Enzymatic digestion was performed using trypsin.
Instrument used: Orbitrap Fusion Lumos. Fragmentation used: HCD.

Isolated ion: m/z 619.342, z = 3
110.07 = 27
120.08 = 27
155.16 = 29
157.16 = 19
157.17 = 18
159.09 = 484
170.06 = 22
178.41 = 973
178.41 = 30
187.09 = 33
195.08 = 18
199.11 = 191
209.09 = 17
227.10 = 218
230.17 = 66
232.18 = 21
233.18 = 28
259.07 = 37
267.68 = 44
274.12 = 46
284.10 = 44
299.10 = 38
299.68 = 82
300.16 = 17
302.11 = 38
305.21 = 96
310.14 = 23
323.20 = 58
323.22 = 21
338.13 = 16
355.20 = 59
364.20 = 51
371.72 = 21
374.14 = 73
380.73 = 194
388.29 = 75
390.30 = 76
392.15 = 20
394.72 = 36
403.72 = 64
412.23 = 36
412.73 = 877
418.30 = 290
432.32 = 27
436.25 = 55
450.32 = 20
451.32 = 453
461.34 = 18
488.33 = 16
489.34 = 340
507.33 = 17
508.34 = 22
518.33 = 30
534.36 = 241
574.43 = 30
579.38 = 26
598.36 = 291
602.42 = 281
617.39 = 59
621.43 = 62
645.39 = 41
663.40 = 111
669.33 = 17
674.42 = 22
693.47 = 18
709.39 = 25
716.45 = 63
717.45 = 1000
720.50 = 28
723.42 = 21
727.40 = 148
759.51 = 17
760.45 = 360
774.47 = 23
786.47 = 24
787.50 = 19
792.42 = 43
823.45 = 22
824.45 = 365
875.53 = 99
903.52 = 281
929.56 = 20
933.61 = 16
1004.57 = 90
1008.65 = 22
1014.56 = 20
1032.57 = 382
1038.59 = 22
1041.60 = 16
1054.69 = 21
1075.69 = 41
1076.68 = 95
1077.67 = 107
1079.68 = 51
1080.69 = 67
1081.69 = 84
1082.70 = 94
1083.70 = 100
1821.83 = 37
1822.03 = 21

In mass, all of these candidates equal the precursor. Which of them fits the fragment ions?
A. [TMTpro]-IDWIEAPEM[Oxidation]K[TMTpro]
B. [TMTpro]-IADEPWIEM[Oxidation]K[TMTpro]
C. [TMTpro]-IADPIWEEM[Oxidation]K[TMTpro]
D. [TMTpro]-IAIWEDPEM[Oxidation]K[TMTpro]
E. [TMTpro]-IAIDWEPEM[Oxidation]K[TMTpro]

The answer is [TMTpro]-IAIDWEPEM[Oxidation]K[TMTpro], option E.

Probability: 99%
Peak annotations: imm W (159.09), int(EP-CO) (199.11), int(EP-H2O) (209.09), int(EP) (227.10), y2-CH4SO(2+) (267.68), int(DW-CO) (274.12), y2(2+) (299.68), int(AID) (300.16), int(DW) (302.11), tag ion (305.21), y3-H2O(2+) (355.20), y3(2+) (364.20), int(PEM[Oxidation]) (374.14), y4-CH4SO(2+) (380.73), a1 (390.30), y4-H2O(2+) (403.72), y4(2+) (412.73), b1 (418.30), y1 (451.32), a2 (461.34), b2 (489.34), y2-CH4SO (534.36), a3 (574.43), y2 (598.36), b3 (602.42), y3-CH4SO (663.40), y3-H2O (709.39), b4 (717.45), y3 (727.40), y4-CH4SO (760.45), y4 (824.45), a5 (875.53), b5 (903.52), a6 (1004.57), b6-H2O (1014.56), b6 (1032.57)